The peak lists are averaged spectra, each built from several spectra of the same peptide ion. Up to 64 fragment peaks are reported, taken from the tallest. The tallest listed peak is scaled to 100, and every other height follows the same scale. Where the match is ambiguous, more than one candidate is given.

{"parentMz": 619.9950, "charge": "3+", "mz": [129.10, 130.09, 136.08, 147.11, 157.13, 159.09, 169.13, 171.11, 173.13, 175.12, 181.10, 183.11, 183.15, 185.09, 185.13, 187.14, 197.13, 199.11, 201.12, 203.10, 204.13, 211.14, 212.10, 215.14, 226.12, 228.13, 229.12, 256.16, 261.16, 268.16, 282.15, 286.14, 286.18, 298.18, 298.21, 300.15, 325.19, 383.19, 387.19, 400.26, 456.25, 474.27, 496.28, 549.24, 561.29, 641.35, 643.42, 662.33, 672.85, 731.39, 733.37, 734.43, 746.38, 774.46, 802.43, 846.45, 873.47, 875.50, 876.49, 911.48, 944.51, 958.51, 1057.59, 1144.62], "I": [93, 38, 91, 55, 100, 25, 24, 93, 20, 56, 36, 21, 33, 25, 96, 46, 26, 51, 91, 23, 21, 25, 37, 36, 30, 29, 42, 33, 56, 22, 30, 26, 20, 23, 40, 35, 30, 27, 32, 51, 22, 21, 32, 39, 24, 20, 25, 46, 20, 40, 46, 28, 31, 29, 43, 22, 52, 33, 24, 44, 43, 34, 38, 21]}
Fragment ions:
147.11: y1
261.16: y2
474.27: y4
734.43: y6
958.51: y8
1057.59: y9
1144.62: y10
672.85: y12^2
199.11: b2
300.15: b3
129.10: y1-H2O
130.09: y1-NH3
181.10: b2-H2O
282.15: b3-H2O
383.19: b4-H2O
496.28: b5-H2O
171.11: a2
268.16: internal-TLA-H2O
286.18: internal-TLA
387.19: internal-AESV
Potential peptides:
- PTTTLAESVSHLFNVNK (prob. 0.99)
Mods: none; Calculated mass: 1856.9632 Da; Matched intensity: 32%; Cleavages seen: 10 of 16

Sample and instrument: The sample material stems from Escherichia coli. Which fragmentation method? HCD.